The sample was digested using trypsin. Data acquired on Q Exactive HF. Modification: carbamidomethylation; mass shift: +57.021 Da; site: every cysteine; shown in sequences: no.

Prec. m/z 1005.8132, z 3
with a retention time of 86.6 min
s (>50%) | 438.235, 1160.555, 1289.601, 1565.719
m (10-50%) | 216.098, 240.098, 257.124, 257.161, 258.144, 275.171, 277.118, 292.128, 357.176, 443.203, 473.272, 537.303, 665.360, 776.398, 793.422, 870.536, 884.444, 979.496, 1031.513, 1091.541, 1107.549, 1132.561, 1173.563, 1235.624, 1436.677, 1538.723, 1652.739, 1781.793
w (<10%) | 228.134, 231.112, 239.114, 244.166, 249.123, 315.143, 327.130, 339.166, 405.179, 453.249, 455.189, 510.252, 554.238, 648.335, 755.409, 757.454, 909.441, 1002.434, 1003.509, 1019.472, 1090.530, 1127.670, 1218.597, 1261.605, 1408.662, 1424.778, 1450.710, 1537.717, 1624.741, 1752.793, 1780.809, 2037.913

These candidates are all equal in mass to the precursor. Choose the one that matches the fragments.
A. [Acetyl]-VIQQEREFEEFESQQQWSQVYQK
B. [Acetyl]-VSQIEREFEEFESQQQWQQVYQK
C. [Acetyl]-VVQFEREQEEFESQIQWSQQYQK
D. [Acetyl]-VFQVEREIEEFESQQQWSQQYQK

Result: B, [Acetyl]-VSQIEREFEEFESQQQWQQVYQK.

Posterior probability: 0.99
Fragment ions: 216.098 is int. SQ, 228.134 is int. QV, 249.123 is int. EF-CO, 257.124 is int. QQ, 257.161 is y2-H2O, 258.144 is y2-NH3, 275.171 is y2, 277.118 is int. EF, 292.128 is int. YQ, 315.143 is int. QW, 339.166 is b3-H2O, 357.176 is b3, 438.235 is y3, 443.203 is int. QQW, 537.303 is y4, 648.335 is y5-NH3, 665.360 is y5, 755.409 is b6, 776.398 is y6-NH3, 793.422 is y6, 884.444 is b7, 979.496 is y7, 1031.513 is b8, 1090.530 is y8-NH3, 1107.549 is y8, 1132.561 is a9, 1160.555 is b9, 1218.597 is y9-NH3, 1235.624 is y9, 1261.605 is a10, 1289.601 is b10, 1436.677 is b11, 1450.710 is y11, 1537.717 is a12, 1565.719 is b12, 1624.741 is a13, 1652.739 is b13, 1780.809 is b14